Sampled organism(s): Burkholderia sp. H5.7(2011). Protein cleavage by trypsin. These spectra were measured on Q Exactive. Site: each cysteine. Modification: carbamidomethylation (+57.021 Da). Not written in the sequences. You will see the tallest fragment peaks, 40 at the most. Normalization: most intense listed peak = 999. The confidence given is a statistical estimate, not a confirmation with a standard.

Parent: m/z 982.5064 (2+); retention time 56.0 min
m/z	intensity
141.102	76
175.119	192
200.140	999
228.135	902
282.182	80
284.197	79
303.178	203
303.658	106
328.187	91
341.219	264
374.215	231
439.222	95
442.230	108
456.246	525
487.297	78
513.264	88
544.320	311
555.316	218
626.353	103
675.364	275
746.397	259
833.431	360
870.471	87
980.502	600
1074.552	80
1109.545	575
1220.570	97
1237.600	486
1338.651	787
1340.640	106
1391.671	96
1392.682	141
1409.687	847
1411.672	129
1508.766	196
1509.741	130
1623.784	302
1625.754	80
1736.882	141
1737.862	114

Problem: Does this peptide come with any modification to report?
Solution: No modification to report.

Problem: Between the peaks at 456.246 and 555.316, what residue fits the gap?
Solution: The two peaks differ by 99.070; this matches valine (V), residue mass 99.068.

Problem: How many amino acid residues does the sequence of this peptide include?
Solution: 19 residues.

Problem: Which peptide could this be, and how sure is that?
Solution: NILDVATQEFSAMGLAGAR, probability 0.99

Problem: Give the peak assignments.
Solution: 200.14 a2, 228.14 b2, 1409.69 y14, 1338.65 y13, 980.50 y10, 1109.55 y11, 456.25 b4, 1237.60 y12, 833.43 y9, 544.32 y6, 1623.78 y16, 675.36 y7, 341.22 b3, 746.40 y8, 374.22 y4, 555.32 b5, 303.18 y3, 1508.77 y15, 175.12 y1, 1392.68 y14-H2O 13C, 1736.88 y17, 626.35 b6, 1220.57 y12-NH3, 1391.67 y14-H2O, 439.22 b4-NH3, 328.19 internal LDV, 487.30 y5